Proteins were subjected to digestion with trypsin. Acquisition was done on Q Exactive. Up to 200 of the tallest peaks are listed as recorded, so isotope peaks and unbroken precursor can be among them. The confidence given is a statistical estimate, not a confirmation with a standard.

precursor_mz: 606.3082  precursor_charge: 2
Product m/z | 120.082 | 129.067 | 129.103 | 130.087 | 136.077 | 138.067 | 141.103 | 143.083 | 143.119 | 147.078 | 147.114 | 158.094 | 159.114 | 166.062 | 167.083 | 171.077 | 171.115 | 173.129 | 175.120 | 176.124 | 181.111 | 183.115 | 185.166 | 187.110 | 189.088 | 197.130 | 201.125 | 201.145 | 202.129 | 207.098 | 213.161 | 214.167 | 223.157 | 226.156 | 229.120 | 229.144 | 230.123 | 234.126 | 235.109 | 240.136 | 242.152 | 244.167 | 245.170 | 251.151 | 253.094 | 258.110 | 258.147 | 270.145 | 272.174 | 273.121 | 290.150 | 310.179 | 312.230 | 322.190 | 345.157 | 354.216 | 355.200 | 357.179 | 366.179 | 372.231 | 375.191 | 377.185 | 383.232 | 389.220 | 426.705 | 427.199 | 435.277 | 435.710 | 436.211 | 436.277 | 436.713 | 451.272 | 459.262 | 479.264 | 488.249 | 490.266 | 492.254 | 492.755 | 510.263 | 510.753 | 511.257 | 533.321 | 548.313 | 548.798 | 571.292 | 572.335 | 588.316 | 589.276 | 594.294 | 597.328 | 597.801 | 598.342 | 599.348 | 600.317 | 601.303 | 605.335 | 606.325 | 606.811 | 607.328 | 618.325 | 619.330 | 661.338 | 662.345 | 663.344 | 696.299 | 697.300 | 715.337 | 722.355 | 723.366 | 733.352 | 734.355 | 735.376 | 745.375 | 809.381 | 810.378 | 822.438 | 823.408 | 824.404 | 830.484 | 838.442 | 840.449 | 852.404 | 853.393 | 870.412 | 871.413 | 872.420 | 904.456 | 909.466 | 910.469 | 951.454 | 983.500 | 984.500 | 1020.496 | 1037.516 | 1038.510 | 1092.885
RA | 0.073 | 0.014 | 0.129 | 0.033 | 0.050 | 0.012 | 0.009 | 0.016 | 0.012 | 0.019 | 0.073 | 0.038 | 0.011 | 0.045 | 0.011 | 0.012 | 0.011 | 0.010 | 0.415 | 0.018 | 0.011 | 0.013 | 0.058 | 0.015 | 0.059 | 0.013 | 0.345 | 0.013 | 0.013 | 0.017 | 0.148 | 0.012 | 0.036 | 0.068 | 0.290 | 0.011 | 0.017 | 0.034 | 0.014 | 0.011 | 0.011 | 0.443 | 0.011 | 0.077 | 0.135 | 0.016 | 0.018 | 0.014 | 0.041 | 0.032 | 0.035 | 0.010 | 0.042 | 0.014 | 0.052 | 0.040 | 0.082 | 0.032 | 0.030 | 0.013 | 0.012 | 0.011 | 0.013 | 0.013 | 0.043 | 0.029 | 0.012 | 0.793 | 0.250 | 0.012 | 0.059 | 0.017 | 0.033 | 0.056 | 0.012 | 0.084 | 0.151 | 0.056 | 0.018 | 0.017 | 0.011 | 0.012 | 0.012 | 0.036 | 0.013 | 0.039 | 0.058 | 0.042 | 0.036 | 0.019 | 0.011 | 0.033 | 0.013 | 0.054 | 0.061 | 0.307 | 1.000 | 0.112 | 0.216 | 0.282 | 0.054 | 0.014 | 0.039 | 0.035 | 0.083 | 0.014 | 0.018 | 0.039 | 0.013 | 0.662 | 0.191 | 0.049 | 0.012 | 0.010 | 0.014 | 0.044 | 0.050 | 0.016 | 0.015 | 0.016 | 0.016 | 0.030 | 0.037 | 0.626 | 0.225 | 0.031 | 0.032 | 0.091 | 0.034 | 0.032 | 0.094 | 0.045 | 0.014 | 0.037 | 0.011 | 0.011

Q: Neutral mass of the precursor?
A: Multiplying (m/z − 1.00728) by 2 gives a neutral mass of 1210.602 Da.

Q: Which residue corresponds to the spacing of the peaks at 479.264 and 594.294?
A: With a residue mass of 115.027, aspartate (D) matches the gap of 115.030.

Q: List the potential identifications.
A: DLIHDQTVDR (99%)

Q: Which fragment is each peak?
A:
y1-NH3	158.094
y1	175.120
y1 M+1	176.124
a2	201.125
a2 M+1	202.129
int. IH-CO	223.157
b2	229.120
b2 M+1	230.123
int. IH	251.151
int. HD	253.094
y2-NH3	273.121
y2	290.150
int. IHD	366.179
y3	389.220
y7-H2O++	426.705
y7-NH3++	427.199
y7++	435.710
y7++ M+1	436.211
y7++ M+2	436.713
a4	451.272
b4	479.264
y4	490.266
y8++	492.254
y8++ M+1	492.755
y9++	548.798
b5	594.294
prec-NH3++	597.801
y5-H2O	600.317
y5-NH3	601.303
y5	618.325
y5 M+1	619.330
y6-H2O	715.337
b6	722.355
y6	733.352
y6 M+1	734.355
b7	823.408
b7 M+1	824.404
y7-H2O	852.404
y7-NH3	853.393
y7	870.412
y7 M+1	871.413
y7 M+2	872.420
b8-H2O	904.456
y8	983.500
y8 M+1	984.500
b9	1037.516

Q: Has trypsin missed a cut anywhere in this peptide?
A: No site was missed.

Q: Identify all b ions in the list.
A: b2, b4, b5, b6, b7 and b9.

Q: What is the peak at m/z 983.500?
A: That's y8 at m/z 983.500, in other words the last 8 residues (IHDQTVDR), charge 1+.

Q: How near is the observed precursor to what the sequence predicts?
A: theoretical_mz=606.3044; error=+6.3 ppm.